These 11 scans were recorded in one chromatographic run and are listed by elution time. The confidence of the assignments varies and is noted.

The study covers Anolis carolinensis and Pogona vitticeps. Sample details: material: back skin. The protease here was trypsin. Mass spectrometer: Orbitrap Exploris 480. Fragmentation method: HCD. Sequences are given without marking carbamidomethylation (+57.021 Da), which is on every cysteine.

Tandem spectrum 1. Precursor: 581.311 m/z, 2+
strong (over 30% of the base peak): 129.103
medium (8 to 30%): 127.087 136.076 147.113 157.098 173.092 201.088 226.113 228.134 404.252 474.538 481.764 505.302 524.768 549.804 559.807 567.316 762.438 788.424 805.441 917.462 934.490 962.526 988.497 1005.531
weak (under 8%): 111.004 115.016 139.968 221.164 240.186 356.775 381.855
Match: GVAEEK(+43.01)TSVAK
Estimated confidence: 85%
Lower-ranked matches: none close
Molecular formula: C48H84N14O19
Ion assignments: 129.103 [a2] | 147.113 [y1] | 157.098 [b2] | 173.092 [AE-28 internal] | 201.088 [AE internal] | 228.134 [b3] | 404.252 [y4] | 505.302 [y5] | 788.424 [y7-17] | 805.441 [y7] | 917.462 [y8-17] | 934.490 [y8] | 988.497 [y9-17] | 1005.531 [y9]

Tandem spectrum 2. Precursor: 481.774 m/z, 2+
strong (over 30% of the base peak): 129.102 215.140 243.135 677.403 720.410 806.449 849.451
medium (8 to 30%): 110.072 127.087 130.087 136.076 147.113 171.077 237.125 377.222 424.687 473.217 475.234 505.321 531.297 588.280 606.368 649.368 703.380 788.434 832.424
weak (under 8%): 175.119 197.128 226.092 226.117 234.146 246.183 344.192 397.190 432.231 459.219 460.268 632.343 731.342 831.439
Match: LEATK(+43.01)MVK
Estimated confidence: 85%
Lower-ranked matches: none close
Molecular formula: C41H75N11O13S
Ion assignments: 129.102 [y1-18] | 130.087 [y1-17] | 147.113 [y1] | 215.140 [a2] | 243.135 [b2] | 246.183 [y2] | 344.192 [ATK(+43.01) internal] | 377.222 [y3] | 475.234 [ATK(+43.01)M internal] | 531.297 [y4-17] | 632.343 [y5-17] | 649.368 [y5] | 703.380 [y6-17] | 720.410 [y6] | 831.439 [y7-18] | 832.424 [y7-17] | 849.451 [y7]

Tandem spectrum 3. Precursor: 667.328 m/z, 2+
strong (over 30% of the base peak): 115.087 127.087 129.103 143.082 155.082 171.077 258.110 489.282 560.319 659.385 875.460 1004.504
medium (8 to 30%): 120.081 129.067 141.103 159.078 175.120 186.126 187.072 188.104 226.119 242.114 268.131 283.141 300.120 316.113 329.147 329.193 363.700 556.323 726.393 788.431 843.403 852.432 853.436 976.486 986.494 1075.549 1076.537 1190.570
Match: AADAESEVASLNR selected as M+1
Estimated confidence: 99%
Lower-ranked matches: none close
Molecular formula: C53H89N17O23
Ion assignments: 115.087 [a2] | 143.082 [b2] | 159.078 [AS internal] | 175.120 [y1] | 187.072 [AD internal] | 258.110 [b3] | 316.113 [DAE internal] | 329.147 [b4] | 489.282 [y4] | 560.319 [y5] | 659.385 [y6] | 788.431 [y7] | 875.460 [y8] | 986.494 [y9-18] | 1004.504 [y9] | 1075.549 [y10] | 1190.570 [y11]

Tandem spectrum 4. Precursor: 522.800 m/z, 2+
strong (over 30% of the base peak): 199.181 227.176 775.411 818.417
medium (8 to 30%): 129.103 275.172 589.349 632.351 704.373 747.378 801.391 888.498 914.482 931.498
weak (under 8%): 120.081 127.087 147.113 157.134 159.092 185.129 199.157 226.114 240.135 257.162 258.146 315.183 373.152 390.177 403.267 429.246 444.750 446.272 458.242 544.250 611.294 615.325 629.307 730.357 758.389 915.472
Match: ILADWK(+43.01)QK
Estimated confidence: 90%
Lower-ranked matches: none close
Molecular formula: C48H77N13O13
Ion assignments: 129.103 [y1-18] | 147.113 [y1] | 157.134 [LA-28 internal] | 159.092 [immonium W] | 185.129 [LA internal] | 199.181 [a2] | 227.176 [b2] | 257.162 [y2-18] | 258.146 [y2-17] | 275.172 [y2] | 373.152 [ADW internal] | 429.246 [y3-17] | 446.272 [y3] | 544.250 [ADWK(+43.01) internal] | 615.325 [y4-17] | 632.351 [y4] | 730.357 [y5-17] | 747.378 [y5] | 801.391 [y6-17] | 818.417 [y6] | 914.482 [y7-17] | 931.498 [y7]

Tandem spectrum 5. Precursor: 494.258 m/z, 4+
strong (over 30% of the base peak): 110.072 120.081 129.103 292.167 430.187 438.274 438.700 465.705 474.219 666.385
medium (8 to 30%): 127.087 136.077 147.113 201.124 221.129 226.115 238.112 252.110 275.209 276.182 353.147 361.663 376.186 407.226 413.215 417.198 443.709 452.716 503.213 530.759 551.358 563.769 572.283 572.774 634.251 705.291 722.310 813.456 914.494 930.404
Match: HNNHMAK(+43.01)ALTFDIYKK
Estimated confidence: 90%
Lower-ranked matches: none close
Molecular formula: C88H136N26O24S
Ion assignments: 110.072 [immonium H] | 120.081 [immonium F] | 129.103 [y1-18] | 136.077 [immonium Y] | 147.113 [y1] | 252.110 [b2] | 275.209 [y2] | 276.182 [y4(2+)] | 292.167 [YK internal] | 353.147 [b6(2+)] | 376.186 [FDI internal] | 407.226 [y6(2+)] | 430.187 [b7-17(2+)] | 438.274 [y3] | 438.700 [b7(2+)] | 465.705 [b8-17(2+)] | 474.219 [b8(2+)] | 503.213 [b4] | 530.759 [b9(2+)] | 551.358 [y4] | 572.283 [b10-18(2+)] | 572.774 [b10-17(2+)] | 634.251 [b5] | 666.385 [y5] | 705.291 [b6] | 813.456 [y6] | 914.494 [y7] | 930.404 [b8-17]

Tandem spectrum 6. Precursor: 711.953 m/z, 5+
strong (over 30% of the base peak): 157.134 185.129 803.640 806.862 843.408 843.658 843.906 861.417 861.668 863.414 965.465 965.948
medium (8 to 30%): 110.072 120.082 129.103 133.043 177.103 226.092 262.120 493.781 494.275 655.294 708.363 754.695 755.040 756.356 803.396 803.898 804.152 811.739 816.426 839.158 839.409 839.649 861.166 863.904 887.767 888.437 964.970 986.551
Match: LACAENHVDLGLGYLCHLHEEHPINKQVCK selected as M+1
Estimated confidence: 55%
Lower-ranked matches: none close
Ion assignments: 110.072 [immonium H] | 129.103 [y1-18] | 133.043 [immonium C(cam)] | 157.134 [a2] | 185.129 [b2] | 493.781 [y8(2+)] | 816.426 [y13(2+)] | 964.970 [y15(2+)] | 965.465 [y15(2+) M+1] | 986.551 [y8]

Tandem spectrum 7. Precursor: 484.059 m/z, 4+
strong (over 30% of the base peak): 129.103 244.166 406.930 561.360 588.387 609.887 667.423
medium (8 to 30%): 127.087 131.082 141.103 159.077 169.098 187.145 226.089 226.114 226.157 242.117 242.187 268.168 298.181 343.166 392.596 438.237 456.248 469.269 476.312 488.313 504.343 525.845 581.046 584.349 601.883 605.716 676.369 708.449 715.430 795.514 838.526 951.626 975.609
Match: TGTTIKIPAVIK(+43.01)GRPIPK
Estimated confidence: 40%
Lower-ranked matches: none close
Ion assignments: 129.103 [y1-18] | 131.082 [a2] | 141.103 [PA-28 internal] | 159.077 [b2] | 169.098 [PA internal] | 226.157 [y2-18] | 242.117 [b3-18] | 242.187 [IK internal] | 244.166 [y2] | 268.168 [PAV internal] | 343.166 [b4-18] | 406.930 [y11(3+)] | 456.248 [b5-18] | 476.312 [y8(2+)] | 525.845 [y9(2+)] | 561.360 [y10(2+)] | 584.349 [b6-18] | 609.887 [y11(2+)] | 667.423 [y6] | 715.430 [b7] | 838.526 [y7] | 951.626 [y8]

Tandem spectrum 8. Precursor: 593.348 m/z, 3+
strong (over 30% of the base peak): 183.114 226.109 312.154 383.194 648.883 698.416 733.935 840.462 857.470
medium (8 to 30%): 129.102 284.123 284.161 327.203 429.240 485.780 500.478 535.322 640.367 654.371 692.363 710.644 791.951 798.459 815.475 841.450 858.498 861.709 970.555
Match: (+26.02)-VGEAVNLVIPFQGRPR
Estimated confidence: 40%
Lower-ranked matches: none close
Ion assignments: 183.114 [b2] | 284.161 [a3] | 312.154 [b3] | 327.203 [VNL internal] | 383.194 [b4] | 429.240 [y7(2+)] | 485.780 [y8(2+)] | 535.322 [y9(2+)] | 640.367 [y11-17(2+)] | 648.883 [y11(2+)] | 692.363 [b7-17] | 698.416 [y12(2+)] | 733.935 [y13(2+)] | 798.459 [y14(2+)] | 840.462 [y7-17] | 857.470 [y7] | 970.555 [y8]

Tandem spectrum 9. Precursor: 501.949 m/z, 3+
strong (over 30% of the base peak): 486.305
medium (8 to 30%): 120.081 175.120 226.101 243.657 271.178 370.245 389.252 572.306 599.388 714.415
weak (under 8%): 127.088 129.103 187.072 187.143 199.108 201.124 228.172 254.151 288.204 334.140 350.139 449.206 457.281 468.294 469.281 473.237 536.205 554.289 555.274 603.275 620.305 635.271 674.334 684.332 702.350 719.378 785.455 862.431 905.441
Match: VK(+43.01)VSDFADIPTLR
Estimated confidence: 55%
Lower-ranked matches: (+43.01)-VKVSDFADIPTLR, probability 30%
Ion assignments (first sequence): 120.081 [immonium F] | 127.088 [b2-18(2+)] | 175.120 [y1] | 187.072 [AD internal] | 199.108 [PT internal] | 243.657 [y4(2+)] | 254.151 [b2-17] | 271.178 [b2] | 288.204 [y2] | 334.140 [DFA internal] | 350.139 [SDF internal] | 370.245 [b3] | 389.252 [y3] | 449.206 [VSDF internal] | 457.281 [b4] | 468.294 [y4-18] | 469.281 [y4-17] | 473.237 [K(+43.01)VSD internal] | 486.305 [y4] | 555.274 [b5-17] | 572.306 [b5] | 599.388 [y5] | 702.350 [b6-17] | 714.415 [y6] | 719.378 [b6] | 785.455 [y7] | 905.441 [b8]

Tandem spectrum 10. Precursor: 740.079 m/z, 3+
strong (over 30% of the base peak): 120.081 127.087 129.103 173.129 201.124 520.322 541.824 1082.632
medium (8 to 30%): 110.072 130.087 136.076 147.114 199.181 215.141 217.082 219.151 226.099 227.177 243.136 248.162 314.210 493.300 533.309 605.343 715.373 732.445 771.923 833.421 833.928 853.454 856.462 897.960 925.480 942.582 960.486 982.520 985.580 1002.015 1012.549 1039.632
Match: SIILESTFSGTPPLAVTWK(+43.01)K
Estimated confidence: 30%
Lower-ranked matches: none close
Ion assignments: 120.081 [immonium F] | 129.103 [y1-18] | 130.087 [y1-17] | 147.114 [y1] | 173.129 [a2] | 199.181 [II-28 internal] | 201.124 [b2] | 215.141 [LE-28 internal] | 217.082 [ES internal] | 227.177 [II internal] | 243.136 [LE internal] | 314.210 [b3] | 493.300 [y8(2+)] | 533.309 [y9-17(2+)] | 541.824 [y9(2+)] | 605.343 [y4] | 985.580 [y8] | 1082.632 [y9]

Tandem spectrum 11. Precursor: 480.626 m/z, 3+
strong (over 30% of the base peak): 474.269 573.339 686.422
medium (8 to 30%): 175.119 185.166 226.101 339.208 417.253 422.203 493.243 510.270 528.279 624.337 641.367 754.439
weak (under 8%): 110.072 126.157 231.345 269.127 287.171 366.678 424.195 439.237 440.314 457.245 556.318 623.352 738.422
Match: EGVK(+43.01)ALILVGLER
Estimated confidence: 45%
Lower-ranked matches: (+43.01)-EGVKALILVGLER, probability 40%
Ion assignments (first sequence): 175.119 [y1] | 287.171 [y5(2+)] | 417.253 [y3] | 439.237 [b4-18] | 457.245 [b4] | 474.269 [y4] | 510.270 [b5-18] | 528.279 [b5] | 556.318 [y5-17] | 573.339 [y5] | 623.352 [b6-18] | 624.337 [b6-17] | 641.367 [b6] | 686.422 [y6] | 754.439 [b7]